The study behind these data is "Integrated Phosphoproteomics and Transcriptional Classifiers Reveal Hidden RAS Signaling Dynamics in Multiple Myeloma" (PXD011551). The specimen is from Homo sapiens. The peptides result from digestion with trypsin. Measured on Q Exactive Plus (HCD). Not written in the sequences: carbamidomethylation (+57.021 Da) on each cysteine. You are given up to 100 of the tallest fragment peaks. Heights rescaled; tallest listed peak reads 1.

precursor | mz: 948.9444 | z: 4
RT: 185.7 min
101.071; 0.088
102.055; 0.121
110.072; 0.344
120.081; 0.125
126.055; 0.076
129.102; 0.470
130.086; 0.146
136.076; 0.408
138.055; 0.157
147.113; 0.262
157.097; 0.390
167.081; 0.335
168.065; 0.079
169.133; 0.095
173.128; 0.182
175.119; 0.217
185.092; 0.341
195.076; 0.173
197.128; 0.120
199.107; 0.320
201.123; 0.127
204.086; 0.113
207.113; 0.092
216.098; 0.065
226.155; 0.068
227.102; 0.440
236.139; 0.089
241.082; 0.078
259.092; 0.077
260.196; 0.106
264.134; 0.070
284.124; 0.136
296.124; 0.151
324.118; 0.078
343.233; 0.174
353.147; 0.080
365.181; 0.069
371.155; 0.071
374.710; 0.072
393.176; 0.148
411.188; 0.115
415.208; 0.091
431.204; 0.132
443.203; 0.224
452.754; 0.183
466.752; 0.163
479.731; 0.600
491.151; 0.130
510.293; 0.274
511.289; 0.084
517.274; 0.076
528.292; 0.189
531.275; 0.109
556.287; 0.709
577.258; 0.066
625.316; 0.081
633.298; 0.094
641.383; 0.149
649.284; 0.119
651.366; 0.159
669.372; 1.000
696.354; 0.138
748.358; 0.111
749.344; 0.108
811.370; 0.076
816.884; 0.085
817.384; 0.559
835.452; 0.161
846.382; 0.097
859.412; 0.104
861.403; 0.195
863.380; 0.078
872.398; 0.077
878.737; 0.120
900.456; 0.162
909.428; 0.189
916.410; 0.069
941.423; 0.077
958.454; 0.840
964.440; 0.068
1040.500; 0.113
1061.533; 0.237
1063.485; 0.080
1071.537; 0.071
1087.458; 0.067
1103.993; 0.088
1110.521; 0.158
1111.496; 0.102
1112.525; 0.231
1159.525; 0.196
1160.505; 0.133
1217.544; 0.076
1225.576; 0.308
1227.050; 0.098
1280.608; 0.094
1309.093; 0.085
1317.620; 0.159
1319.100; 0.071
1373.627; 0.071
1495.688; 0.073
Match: SFAHLLPS[+79.9663]PEPSPEGSYVGQHSQGLGGHYADSYLK, high, 99%
Modifications: phosphorylation on S8 | Calculated monoisotopic mass: 3791.7257 Da | Precursor error: +6.0 ppm | Matched intensity: 64% | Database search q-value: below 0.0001 | From protein: Isoform 2 of Ribonucleoprotein PTB-binding 1 (RAVER1, Q8IY67-2) | Species: Homo sapiens | Observed mass: 3791.748 Da
Peaks accounted for: immonium Q 101.07; immonium E 102.06; immonium H 110.07; immonium F 120.08; y1-H2O 129.10; y1-NH3 130.09; immonium Y 136.08; y1 147.11; internal-VG 157.10; internal-PS-H2O 167.08; internal-PS 185.09; internal-PE-CO 199.11; a2 207.11; internal-SQ 216.10; internal-PE 227.10; y2 260.20; internal-PEG 284.12; internal-SPEG 371.16; b7-H2O++ 374.71; internal-PEPS 411.19; a4 415.21; b4 443.20; b9-H3PO4++ 466.75; internal-PS[+79.9663]PE 491.15; y4 510.29; a5 528.29; b10-H3PO4++ 531.28; b5 556.29; y5 625.32; b6-H2O 651.37; b6 669.37; y6 696.35; y14++ 748.36; y15++ 816.88; y23+++ 817.38; b8-H3PO4 835.45; y24+++ 846.38; y7 859.41; y16-NH3++ 872.40; y25+++ 878.74; y17++ 909.43; y19++ 1040.50; b10-H3PO4 1061.53; y21-NH3++ 1103.99; y10 1110.52; y21++ 1112.53; b10 1159.53; y23++ 1225.58; y12 1280.61; y25-NH3++ 1309.09; y25++ 1317.62; y26-NH3++ 1373.63; y14 1495.69